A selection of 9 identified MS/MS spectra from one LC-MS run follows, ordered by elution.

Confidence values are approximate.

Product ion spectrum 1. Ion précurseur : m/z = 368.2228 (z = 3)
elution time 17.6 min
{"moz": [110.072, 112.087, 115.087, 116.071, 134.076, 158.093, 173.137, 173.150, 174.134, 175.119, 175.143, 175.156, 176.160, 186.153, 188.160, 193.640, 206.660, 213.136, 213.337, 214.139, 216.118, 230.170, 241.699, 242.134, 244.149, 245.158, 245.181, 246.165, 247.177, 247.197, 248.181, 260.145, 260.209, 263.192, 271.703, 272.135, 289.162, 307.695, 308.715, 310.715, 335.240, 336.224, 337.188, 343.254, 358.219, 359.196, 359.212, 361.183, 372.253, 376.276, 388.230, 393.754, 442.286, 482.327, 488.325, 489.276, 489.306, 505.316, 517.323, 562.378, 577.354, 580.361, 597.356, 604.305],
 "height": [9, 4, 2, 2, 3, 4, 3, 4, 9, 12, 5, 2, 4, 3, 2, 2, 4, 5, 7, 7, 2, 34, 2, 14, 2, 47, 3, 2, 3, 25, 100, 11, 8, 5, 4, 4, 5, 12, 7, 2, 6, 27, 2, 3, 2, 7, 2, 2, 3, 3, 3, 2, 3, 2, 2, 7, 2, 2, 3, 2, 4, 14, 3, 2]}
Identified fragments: 175.119 [y1] | 289.162 [y2] | 388.230 [y3] | 489.276 [y4] | 604.305 [y5] | 359.196 [y6^2] | 193.640 [b1^2] | 307.695 [b3^2] | 358.219 [b4^2] | 158.093 [y1-17] | 272.135 [y2-17] | 482.327 [b2-17] | 597.356 [b3-17] | 112.087 [R-17 immonium] | 230.170 [cleaved tag]
ID: [TMT6plex]-RIDTVNR, probability 0.90
Bond coverage: 6 of 6
Order not fixed by the main ion series: none

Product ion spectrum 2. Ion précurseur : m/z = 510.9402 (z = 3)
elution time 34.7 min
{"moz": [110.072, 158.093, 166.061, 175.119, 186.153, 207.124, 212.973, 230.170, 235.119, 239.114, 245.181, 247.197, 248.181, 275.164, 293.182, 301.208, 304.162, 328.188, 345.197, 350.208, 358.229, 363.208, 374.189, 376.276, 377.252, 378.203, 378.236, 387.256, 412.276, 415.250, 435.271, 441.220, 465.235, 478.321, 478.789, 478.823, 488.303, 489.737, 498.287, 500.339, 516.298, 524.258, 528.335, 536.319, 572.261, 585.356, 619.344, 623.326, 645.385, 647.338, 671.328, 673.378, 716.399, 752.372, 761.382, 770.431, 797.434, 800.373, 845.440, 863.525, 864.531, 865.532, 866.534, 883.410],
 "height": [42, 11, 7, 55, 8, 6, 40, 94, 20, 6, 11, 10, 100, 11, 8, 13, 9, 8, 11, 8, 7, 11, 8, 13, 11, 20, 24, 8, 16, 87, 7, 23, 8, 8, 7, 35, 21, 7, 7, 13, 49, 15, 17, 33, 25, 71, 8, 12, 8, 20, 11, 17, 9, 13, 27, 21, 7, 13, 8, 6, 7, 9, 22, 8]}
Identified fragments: 175.119 [y1] | 435.271 [y3] | 536.319 [y4] | 673.378 [y5] | 770.431 [y6] | 358.229 [b2] | 415.250 [b3] | 516.298 [b4] | 647.338 [b5] | 761.382 [b6] | 158.093 [y1-17] | 328.188 [y5-18^2] | 498.287 [b4-18] | 489.737 [b8-17^2] | 387.256 [a3] | 488.303 [a4] | 619.344 [a5] | 110.072 [H immonium] | 230.170 [cleaved tag]
ID: [TMT6plex]-GAGTMNPHTFLR, probability 0.98
Bond coverage: 9 of 11
Order not fixed by the main ion series: G1-A2, F10-L11

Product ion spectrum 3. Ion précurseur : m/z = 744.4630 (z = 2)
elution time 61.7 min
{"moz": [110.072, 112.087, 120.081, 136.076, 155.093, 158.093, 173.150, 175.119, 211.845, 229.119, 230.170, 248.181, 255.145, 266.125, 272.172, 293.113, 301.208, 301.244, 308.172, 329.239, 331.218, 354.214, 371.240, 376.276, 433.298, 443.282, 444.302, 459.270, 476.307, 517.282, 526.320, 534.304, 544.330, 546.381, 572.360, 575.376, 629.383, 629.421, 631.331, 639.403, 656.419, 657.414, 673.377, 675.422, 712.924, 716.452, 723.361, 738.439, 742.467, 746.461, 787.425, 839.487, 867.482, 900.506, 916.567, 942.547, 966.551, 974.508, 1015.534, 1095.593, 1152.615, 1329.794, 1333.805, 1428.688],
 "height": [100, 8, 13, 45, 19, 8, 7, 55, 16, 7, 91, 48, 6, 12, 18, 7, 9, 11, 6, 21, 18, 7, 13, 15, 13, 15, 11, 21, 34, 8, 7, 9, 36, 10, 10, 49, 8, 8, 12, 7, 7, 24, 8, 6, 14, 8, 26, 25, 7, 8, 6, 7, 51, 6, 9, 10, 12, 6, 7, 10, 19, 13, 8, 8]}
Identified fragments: 376.276 [y1] | 433.298 [y2] | 546.381 [y3] | 675.422 [y4] | 746.461 [y5] | 916.567 [y7] | 331.218 [b1] | 444.302 [b2] | 572.360 [b3] | 629.383 [b4] | 742.467 [b5] | 942.547 [b7] | 657.414 [y4-18] | 230.170 [cleaved tag]
ID: [TMT6plex]-TIQGLAELGK[TMT6plex], probability 0.90
Bond coverage: 9 of 9
Order not fixed by the main ion series: none

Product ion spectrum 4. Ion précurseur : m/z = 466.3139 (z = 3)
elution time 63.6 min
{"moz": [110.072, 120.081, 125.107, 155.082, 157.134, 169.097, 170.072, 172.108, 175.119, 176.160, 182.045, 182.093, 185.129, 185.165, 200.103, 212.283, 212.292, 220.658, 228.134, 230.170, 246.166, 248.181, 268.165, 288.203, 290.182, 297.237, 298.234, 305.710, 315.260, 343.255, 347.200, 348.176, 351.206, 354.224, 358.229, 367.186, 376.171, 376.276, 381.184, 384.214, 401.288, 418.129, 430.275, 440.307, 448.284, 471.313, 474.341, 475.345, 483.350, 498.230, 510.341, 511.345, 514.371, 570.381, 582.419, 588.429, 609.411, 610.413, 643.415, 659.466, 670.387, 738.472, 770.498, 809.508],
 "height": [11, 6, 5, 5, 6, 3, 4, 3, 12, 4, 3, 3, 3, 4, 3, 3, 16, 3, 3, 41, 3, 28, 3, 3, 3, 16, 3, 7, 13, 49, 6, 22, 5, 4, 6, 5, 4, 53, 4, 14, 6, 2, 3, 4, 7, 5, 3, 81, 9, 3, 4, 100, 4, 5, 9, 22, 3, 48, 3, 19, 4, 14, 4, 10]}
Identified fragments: 376.276 [y1] | 475.345 [y2] | 588.429 [y3] | 659.466 [y4] | 343.255 [b1] | 440.307 [b2] | 511.345 [b3] | 610.413 [b4] | 738.472 [b5] | 809.508 [b6] | 770.498 [y5-17] | 315.260 [a1] | 483.350 [a3] | 582.419 [a4] | 157.134 [internal-AI-28] | 169.097 [internal-PA] | 172.108 [internal-QA-28] | 185.129 [internal-AI] | 200.103 [internal-QA] | 228.134 [internal-VQ] | 268.165 [internal-PAV] | 230.170 [cleaved tag]
ID: [TMT6plex]-IPAVQAIVK[TMT6plex], probability 0.99
Bond coverage: 8 of 8
Order not fixed by the main ion series: none

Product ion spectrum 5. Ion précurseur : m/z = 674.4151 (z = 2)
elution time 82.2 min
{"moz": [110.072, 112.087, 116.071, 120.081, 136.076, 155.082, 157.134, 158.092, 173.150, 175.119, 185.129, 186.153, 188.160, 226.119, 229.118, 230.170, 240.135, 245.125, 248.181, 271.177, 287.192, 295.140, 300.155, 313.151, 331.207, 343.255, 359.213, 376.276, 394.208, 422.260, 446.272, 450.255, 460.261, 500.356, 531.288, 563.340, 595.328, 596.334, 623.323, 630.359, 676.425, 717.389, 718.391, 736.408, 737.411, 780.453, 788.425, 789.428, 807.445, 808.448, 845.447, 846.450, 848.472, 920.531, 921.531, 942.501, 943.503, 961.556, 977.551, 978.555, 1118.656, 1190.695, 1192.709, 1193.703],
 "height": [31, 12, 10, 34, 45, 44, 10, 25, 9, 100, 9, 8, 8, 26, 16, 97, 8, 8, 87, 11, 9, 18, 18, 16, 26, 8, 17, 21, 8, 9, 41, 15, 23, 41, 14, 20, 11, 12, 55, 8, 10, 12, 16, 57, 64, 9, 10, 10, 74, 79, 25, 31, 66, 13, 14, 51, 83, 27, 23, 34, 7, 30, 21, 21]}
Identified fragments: 175.119 [y1] | 500.356 [y4] | 287.192 [b1] | 450.255 [b2] | 563.340 [b3] | 676.425 [b4] | 848.472 [b6] | 961.556 [b7] | 158.092 [y1-17] | 271.177 [y2-17] | 422.260 [a2] | 112.087 [R-17 immonium] | 136.076 [Y immonium] | 230.170 [cleaved tag]
ID: [TMT6plex]-GYLLGDLVLR, probability 0.99
Bond coverage: 7 of 9
Order not fixed by the main ion series: G5-D6, V8-L9
Likely interfering peptide: [TMT6plex]-ETYLALGVPGASVAEGVR [z=3] - 331.207 [y3] | 460.261 [b2] | 531.288 [y5] | 623.323 [b3] | 630.359 [y6] | 717.389 [y7] | 736.408 [b4] | 788.425 [y8] | 807.445 [b5] | 845.447 [y9] | 920.531 [b6] | 942.501 [y10] | 977.551 [b7]

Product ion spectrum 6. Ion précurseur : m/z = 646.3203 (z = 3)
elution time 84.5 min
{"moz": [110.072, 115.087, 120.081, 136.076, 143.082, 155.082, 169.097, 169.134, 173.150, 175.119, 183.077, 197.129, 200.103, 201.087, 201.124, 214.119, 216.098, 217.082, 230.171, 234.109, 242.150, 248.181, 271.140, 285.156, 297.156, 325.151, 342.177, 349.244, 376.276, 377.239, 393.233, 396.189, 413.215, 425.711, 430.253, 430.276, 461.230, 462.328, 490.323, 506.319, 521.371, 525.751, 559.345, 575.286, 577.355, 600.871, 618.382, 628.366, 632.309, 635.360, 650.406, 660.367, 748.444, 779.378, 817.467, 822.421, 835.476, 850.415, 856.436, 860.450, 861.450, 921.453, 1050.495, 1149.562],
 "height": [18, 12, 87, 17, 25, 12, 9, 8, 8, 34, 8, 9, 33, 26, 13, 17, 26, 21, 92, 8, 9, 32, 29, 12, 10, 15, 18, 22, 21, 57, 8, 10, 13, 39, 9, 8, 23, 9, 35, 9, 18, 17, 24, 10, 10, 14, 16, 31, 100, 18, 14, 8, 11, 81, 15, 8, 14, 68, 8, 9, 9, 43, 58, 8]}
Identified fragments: 234.109 [y2] | 430.253 [b2] | 632.309 [b4] | 779.378 [b5] | 850.415 [b6] | 921.453 [b7] | 1050.495 [b8] | 1149.562 [b9] | 216.098 [y2-18] | 217.082 [y2-17] | 822.421 [a6] | 214.119 [internal-AAA] | 242.150 [internal-VAA] | 271.140 [internal-AAQ] | 285.156 [internal-AAAA] | 342.177 [internal-AAQA] | 120.081 [F immonium] | 230.171 [cleaved tag]
ID: [TMT6plex]-AESDFAAEVAAQAAAAQS, probability 0.90
Bond coverage: 8 of 17
Protein: Elongation factor Ts (tsf, Q31K58)
Species: Synechococcus elongatus
Order not fixed by the main ion series: A1-E2, S3-D4, A10-A16, Q17-S18

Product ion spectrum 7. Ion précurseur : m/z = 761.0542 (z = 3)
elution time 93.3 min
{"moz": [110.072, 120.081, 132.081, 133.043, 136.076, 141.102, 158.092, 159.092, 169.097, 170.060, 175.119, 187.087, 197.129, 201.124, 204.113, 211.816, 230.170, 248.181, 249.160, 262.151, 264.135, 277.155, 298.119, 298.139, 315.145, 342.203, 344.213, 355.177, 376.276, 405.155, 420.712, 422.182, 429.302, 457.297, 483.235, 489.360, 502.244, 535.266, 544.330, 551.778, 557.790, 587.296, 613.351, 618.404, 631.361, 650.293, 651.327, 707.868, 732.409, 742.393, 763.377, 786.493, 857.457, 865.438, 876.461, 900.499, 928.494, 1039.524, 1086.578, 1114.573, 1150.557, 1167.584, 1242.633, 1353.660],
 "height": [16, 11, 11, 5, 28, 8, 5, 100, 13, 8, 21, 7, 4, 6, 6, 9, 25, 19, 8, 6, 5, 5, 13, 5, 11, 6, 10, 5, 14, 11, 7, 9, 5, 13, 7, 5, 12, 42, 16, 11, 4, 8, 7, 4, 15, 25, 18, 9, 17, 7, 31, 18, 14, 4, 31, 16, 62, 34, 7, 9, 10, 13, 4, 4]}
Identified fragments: 175.119 [y1] | 262.151 [y2] | 422.182 [y3] | 535.266 [y4] | 650.293 [y5] | 763.377 [y6] | 876.461 [y7] | 1039.524 [y8] | 1167.584 [y9] | 1353.660 [y10] | 344.213 [b1] | 457.297 [b2] | 544.330 [b3] | 631.361 [b4] | 857.457 [b6] | 928.494 [b7] | 1114.573 [b8] | 1242.633 [b9] | 158.092 [y1-17] | 405.155 [y3-17] | 1150.557 [y9-17] | 613.351 [b4-18] | 742.393 [b5-18] | 429.302 [a2] | 900.499 [a7] | 1086.578 [a8] | 141.102 [internal-PA-28] | 169.097 [internal-PA] | 201.124 [internal-LS] | 249.160 [internal-YL-28] | 277.155 [internal-YL] | 298.139 [internal-EPA] | 315.145 [internal-WQ] | 342.203 [internal-LLD] | 355.177 [internal-PAW] | 483.235 [internal-PAWQ] | 133.043 [C(cam) immonium] | 136.076 [Y immonium] | 159.092 [W immonium] | 230.170 [cleaved tag]
ID: [TMT6plex]-NLSSEPAWQYLLDIC[Carbamidomethyl]SR, probability 0.99
Bond coverage: 15 of 16
Order not fixed by the main ion series: E5-P6

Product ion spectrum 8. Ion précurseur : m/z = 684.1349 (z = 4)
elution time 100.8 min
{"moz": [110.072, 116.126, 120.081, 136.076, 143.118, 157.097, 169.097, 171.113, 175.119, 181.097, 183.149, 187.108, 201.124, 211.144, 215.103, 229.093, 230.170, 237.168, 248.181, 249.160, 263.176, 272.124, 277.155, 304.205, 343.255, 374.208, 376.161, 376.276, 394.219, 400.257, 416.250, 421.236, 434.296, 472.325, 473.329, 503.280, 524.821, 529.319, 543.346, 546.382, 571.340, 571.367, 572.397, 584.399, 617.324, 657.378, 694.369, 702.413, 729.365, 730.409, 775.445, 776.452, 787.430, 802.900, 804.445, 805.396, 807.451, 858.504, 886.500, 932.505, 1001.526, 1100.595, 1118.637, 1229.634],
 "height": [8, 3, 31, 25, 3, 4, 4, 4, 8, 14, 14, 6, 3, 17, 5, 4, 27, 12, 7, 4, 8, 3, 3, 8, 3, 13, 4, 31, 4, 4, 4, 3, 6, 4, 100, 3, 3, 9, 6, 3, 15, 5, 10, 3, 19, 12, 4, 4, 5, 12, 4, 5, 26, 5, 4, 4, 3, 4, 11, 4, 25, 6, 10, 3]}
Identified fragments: 376.276 [y1] | 473.329 [y2] | 237.168 [y2^2] | 572.397 [y3] | 416.250 [b1] | 503.280 [b2] | 617.324 [b3] | 730.409 [b4] | 787.430 [b5] | 886.500 [b6] | 1001.526 [b7] | 1100.595 [b8] | 1229.634 [b9] | 702.413 [a4] | 858.504 [a6] | 143.118 [internal-LG-28] | 157.097 [internal-GV] | 169.097 [internal-AP] | 171.113 [internal-LG] | 183.149 [internal-PL-28] | 187.108 [internal-VD-28] | 211.144 [internal-PL] | 215.103 [internal-VD] | 229.093 [internal-NN] | 249.160 [internal-LY-28] | 272.124 [internal-GVD] | 277.155 [internal-LY] | 374.208 [internal-PLY] | 376.161 [internal-NNF] | 120.081 [F immonium] | 136.076 [Y immonium] | 230.170 [cleaved tag]
ID: [TMT6plex]-WSNLGVDVENNFAPLYIVPK[TMT6plex], probability 0.99
Bond coverage: 12 of 19
Protein: DNA topoisomerase 1 (topA, P34185)
Species: Synechococcus elongatus
Order not fixed by the main ion series: N10-I17

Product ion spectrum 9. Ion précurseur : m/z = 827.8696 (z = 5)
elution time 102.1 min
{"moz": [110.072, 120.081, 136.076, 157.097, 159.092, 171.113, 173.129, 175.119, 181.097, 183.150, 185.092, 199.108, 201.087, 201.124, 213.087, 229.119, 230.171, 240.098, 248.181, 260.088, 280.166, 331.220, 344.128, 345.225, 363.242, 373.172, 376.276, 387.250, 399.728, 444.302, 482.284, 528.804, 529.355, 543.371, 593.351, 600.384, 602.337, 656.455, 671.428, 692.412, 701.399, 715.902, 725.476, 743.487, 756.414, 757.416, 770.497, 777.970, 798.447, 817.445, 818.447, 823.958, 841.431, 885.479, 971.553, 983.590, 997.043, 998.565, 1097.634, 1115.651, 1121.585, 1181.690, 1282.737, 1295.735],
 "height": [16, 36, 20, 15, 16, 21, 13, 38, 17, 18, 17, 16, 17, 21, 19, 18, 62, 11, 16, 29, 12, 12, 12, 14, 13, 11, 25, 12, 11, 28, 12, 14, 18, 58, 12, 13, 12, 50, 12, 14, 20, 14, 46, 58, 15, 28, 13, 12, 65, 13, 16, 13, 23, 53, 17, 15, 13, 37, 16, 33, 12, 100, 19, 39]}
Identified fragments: 175.119 [y1] | 345.225 [y3] | 701.399 [y6] | 798.447 [y7] | 399.728 [y7^2] | 885.479 [y8] | 998.565 [y9] | 1097.634 [y10] | 1295.735 [y12] | 331.220 [b1] | 444.302 [b2] | 543.371 [b3] | 656.455 [b4] | 743.487 [b5] | 1115.651 [b9] | 1181.690 [y20-18^2] | 725.476 [b5-18] | 157.097 [internal-PS-28] | 171.113 [internal-LG] | 173.129 [internal-LS-28] | 181.097 [internal-TP-18] | 185.092 [internal-PS] | 199.108 [internal-TP] | 201.087 [internal-EA] | 201.124 [internal-LS] | 213.087 [internal-DP] | 229.119 [internal-LD] | 260.088 [internal-GSD] | 344.128 [internal-PDM] | 373.172 [internal-LGSD] | 230.171 [cleaved tag]
ID: [TMT6plex]-TLVLSLGSDPSPDMLLDK[TMT6plex]DLVATPTVISPNLEAVR, probability 0.90
Bond coverage: 14 of 34
Protein: Probable anion transporting ATPase (Synpcc7942_2085, Q31LF4)
Species: Synechococcus elongatus
Order not fixed by the main ion series: L6-D9, P10-T23, P24-T25, N30-E32, A33-V34

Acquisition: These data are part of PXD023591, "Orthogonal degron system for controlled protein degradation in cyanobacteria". The material is from Synechococcus elongatus PCC 7942 = FACHB-805. Acetone precipitation, TFE-assisted reduction/alkylation, trypsin/LysC digestion, C18 StageTip cleanup, TMT labelling and pooling; nanoLC C18 125-min gradient on Q Exactive HF-X, top-15 HCD DDA. The sample: strain: PCC 7942; method: TMT labelling, nanoLC-MS/MS Q Exactive HF-X, HCD DDA; mixed conditions: uninduced, 2 h induced, 4 h induced degron system (3 replicates each). The digesting enzyme was trypsin.